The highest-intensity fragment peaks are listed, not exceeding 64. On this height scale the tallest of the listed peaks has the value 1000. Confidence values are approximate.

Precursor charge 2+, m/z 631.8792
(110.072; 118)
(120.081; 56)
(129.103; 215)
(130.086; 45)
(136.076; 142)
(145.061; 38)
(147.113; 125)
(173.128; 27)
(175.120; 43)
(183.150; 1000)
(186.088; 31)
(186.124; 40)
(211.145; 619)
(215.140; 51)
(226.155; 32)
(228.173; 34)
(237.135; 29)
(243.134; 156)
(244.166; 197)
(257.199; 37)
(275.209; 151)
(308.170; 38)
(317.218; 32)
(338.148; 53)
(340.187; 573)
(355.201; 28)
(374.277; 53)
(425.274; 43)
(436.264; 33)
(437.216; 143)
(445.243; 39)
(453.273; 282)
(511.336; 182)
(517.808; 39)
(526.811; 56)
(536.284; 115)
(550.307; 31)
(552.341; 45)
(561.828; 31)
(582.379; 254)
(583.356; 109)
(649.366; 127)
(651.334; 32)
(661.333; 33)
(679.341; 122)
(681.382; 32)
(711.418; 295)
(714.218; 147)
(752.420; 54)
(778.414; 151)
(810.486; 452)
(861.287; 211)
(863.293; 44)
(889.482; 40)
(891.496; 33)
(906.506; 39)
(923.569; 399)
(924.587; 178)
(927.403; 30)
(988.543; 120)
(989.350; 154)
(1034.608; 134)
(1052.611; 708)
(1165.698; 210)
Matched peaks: imm. H = 110.072, y1-18 = 129.103, y1-17 = 130.086, y1 = 147.113, a2 = 183.150, b2 = 211.145, internal LE-28 = 215.140, internal VK = 228.173, internal HV = 237.135, internal LE = 243.134, y2-18 = 257.199, y2 = 275.209, internal AHV = 308.170, internal EAH = 338.148, b3 = 340.187, y3 = 374.277, a4 = 425.274, internal VEAH = 437.216, b8^2 = 445.243, b4 = 453.273, y4 = 511.336, y9-18^2 = 517.808, y9^2 = 526.811, b10-17^2 = 550.307, b5 = 552.341, y5 = 582.379, y10^2 = 583.356, b6 = 681.382, y6 = 711.418, b7 = 752.420, y7 = 810.486, b8 = 889.482, y8 = 923.569, b9 = 988.543, y9-18 = 1034.608, y9 = 1052.611, y10 = 1165.698
Suggested sequence: PLELVEAHVKK
How sure: confident, 99%
Modifications: none; Theoretical neutral mass: 1261.7394 Da; Mass error: +3.5 ppm; Protein match: SWI/SNF complex subunit SMARCC1 (SMARCC1, Q92922); Species: Homo sapiens; Stretches of unproven order: none

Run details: Source species: Homo sapiens. Tandem mass spectra were obtained by HCD.